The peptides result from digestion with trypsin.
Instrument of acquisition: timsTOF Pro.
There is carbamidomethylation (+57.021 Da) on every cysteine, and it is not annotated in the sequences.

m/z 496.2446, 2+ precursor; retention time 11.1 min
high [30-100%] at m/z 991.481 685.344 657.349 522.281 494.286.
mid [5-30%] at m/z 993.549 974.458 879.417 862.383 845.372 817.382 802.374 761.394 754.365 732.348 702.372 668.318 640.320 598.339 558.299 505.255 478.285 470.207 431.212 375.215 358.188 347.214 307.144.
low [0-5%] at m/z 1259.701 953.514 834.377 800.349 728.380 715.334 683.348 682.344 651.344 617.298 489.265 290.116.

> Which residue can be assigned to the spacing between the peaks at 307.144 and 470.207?
Observed difference: 163.063. Matching residue: tyrosine (Y). Residue mass: 163.063.

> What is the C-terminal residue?
Lysine, symbol K.

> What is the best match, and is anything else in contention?
1. RAFFYCK | 95%

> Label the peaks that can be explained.
991.481 -> p, 657.349 -> a(5), 522.281 -> b(4), 685.344 -> b(5), 494.286 -> a(4), 845.372 -> b(6), 817.382 -> a(6), 375.215 -> b(3), 307.144 -> y(2), 668.318 -> b(5)-NH3, 505.255 -> b(4)-NH3, 470.207 -> y(3), 347.214 -> a(3), 358.188 -> b(3)-NH3, 290.116 -> y(2)-NH3